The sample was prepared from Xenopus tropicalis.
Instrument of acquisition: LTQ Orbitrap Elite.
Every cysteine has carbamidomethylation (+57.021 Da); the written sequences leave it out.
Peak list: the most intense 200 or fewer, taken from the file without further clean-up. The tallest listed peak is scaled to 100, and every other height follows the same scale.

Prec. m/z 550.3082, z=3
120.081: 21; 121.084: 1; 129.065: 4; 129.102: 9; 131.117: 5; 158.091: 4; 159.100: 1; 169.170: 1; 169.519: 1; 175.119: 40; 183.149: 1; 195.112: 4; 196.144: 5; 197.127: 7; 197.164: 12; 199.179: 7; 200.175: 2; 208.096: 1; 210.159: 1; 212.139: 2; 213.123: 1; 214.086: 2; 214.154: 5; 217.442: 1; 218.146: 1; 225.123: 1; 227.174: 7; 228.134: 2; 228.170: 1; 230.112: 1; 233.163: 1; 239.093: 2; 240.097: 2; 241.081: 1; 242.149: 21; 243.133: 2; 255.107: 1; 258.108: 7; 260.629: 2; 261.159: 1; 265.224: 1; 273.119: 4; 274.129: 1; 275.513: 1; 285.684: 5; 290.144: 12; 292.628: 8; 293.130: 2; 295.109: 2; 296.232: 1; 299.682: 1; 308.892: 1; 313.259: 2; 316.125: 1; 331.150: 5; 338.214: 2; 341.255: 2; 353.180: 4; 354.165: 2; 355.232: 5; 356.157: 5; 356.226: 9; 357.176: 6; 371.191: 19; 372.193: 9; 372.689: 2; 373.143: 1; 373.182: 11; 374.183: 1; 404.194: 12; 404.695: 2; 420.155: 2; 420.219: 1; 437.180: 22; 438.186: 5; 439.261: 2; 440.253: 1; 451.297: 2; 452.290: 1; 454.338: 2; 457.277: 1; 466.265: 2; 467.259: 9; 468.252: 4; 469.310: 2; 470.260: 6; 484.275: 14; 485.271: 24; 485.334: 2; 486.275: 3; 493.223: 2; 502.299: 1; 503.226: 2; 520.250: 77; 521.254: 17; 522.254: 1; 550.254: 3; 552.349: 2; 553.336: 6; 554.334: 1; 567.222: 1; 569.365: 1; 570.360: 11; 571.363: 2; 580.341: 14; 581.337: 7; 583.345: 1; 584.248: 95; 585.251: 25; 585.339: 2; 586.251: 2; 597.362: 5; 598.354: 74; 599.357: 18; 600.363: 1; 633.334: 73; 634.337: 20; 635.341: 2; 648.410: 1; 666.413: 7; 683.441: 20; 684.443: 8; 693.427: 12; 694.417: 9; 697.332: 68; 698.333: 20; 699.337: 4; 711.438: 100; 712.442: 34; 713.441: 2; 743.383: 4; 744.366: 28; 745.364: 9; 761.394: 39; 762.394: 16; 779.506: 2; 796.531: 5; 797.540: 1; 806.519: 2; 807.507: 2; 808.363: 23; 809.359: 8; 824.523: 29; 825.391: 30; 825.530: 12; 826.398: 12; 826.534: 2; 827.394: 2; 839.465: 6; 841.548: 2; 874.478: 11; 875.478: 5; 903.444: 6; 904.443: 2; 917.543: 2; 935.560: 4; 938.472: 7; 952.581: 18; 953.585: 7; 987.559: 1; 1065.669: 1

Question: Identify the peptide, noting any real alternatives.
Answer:
1. KVQEILLQIFM[Oxidation]DR - almost certain

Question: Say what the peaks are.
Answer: 711.438 is b6, 584.248 is y4, 520.250 is y4-CH4SO, 598.354 is b5, 633.334 is y5-CH4SO, 697.332 is y5, 175.119 is y1, 761.394 is y6-CH4SO, 712.442 is b6 isotope, 825.391 is y6, 824.523 is b7, 585.251 is y4 isotope, 485.271 is b4, 808.363 is y6-NH3, 437.180 is y3, 120.081 is F immonium, 242.149 is internal LQ, 683.441 is a6, 698.333 is y5 isotope, 634.337 is y5-CH4SO isotope, 371.191 is internal QEI, 599.357 is b5 isotope, 952.581 is b8, 521.254 is y4-CH4SO isotope, 762.394 is y6-CH4SO isotope, 484.275 is internal QEIL, 580.341 is b5-H2O, 404.194 is y6-H2O++, 290.144 is y2, 825.530 is b7 isotope, 693.427 is b6-H2O, 826.398 is y6 isotope, 874.478 is y7-CH4SO, 373.182 is y3-CH4SO, 570.360 is a5, 467.259 is b4-H2O, 694.417 is b6-NH3, 372.193 is internal QEI isotope, 356.226 is b3, 684.443 is a6 isotope, 809.359 is y6-NH3 isotope, 292.628 is y4++, 258.108 is internal QE, 938.472 is y7, 199.179 is internal IL-CO, 581.337 is b5-H2O isotope, 953.585 is b8 isotope, 227.174 is internal IL, 470.260 is internal VQEI, 357.176 is internal VQE, 214.154 is internal LQ-CO, 796.531 is a7, 355.232 is internal LLQ, 438.186 is y3 isotope, 875.478 is y7-CH4SO isotope, 935.560 is b8-NH3, 158.091 is y1-NH3, 273.119 is y2-NH3, 353.180 is internal QEI-H2O, 699.337 is y5 2nd isotope, 486.275 is b4 isotope, 586.251 is y4 2nd isotope, 571.363 is a5 isotope, 826.534 is b7 2nd isotope, 713.441 is b6 2nd isotope, 293.130 is y4++ isotope, 200.175 is a2, 338.214 is b3-H2O, 827.394 is y6 2nd isotope, 243.133 is internal EI, 240.097 is internal QE-H2O, 404.695 is y6-H2O++ isotope, 806.519 is b7-H2O, 635.341 is y5-CH4SO 2nd isotope, 295.109 is internal FM[Oxidation], 260.629 is y4-CH4SO++, 228.134 is internal VQ, 420.155 is y3-NH3, 457.277 is a4, 225.123 is internal EI-H2O, 987.559 is y8-CH4SO, 233.163 is internal IF-CO, 567.222 is y4-NH3, 600.363 is b5 2nd isotope, 502.299 is internal LQIF, 522.254 is y4-CH4SO 2nd isotope, 1065.669 is b9, 797.540 is a7 isotope, 228.170 is b2, 121.084 is F immonium isotope, 261.159 is internal IF, 299.682 is b5++, 210.159 is b2-H2O, 374.183 is y3-CH4SO isotope, 230.112 is internal QE-CO

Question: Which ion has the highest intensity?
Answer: Ion: b6. m/z: 711.438. Corresponds to the first 6 residues (KVQEIL), charge 1+.

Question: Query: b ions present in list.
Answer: b2, b3, b4, b5, b6, b7, b8 and b9.

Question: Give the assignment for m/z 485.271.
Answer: m/z 485.271 corresponds to b4, i.e. the first 4 residues (KVQE), charge 1+.